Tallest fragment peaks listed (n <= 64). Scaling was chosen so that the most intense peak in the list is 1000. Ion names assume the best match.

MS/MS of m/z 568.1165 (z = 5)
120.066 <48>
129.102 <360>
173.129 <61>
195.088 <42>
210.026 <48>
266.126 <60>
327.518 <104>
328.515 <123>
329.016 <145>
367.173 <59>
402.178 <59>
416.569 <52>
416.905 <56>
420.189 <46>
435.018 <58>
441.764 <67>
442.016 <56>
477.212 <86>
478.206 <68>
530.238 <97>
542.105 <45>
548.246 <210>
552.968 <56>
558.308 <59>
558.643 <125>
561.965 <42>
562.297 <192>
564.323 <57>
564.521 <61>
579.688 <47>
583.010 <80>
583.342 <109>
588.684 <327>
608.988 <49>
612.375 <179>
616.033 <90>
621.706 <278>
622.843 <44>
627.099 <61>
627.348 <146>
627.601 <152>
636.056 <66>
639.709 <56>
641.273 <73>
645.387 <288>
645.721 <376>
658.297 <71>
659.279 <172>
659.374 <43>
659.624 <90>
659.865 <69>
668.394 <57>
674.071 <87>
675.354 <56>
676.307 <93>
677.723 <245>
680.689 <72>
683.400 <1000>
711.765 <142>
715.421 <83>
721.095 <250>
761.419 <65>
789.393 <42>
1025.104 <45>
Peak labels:
- 420.189: y_3
- 477.212: y_4
- 548.246: y_5
- 676.307: y_6
- 789.393: y_7
- 588.684: b_15+++
- 621.706: b_16+++
- 645.387: b_17+++
- 683.400: b_18+++
- 721.095: b_19+++
- 402.178: y_3-H2O
- 530.238: y_5-H2O
- 658.297: y_6-H2O
- 659.279: y_6-NH3
- 564.521: p-H2O^5
- 195.088: int GH
- 266.126: int AGH
- 367.173: int AGHT
- 645.721: b_17+++ M+1
Suggested sequence: KTERKKRPLPSRASQVANLQAGHTY (confidence 0.90)
Modifications: none
Molecular formula: C122H206N42O36
Theoretical neutral mass: 2835.5580 Da
Precursor mass error: -4.2 ppm
Matched intensity: 47%
Cleavages seen: 8 of 24
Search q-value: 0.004
From protein: Glycerol-3-phosphate dehydrogenase (LOC113493170, A0A7E5VEY1)
Cleavage: one end was not made by the enzyme

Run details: The sample was prepared from Trichoplusia ni. Digested with Asp-N. For these measurements the instrument was Orbitrap Exploris 480 and fragmentation was done by HCD.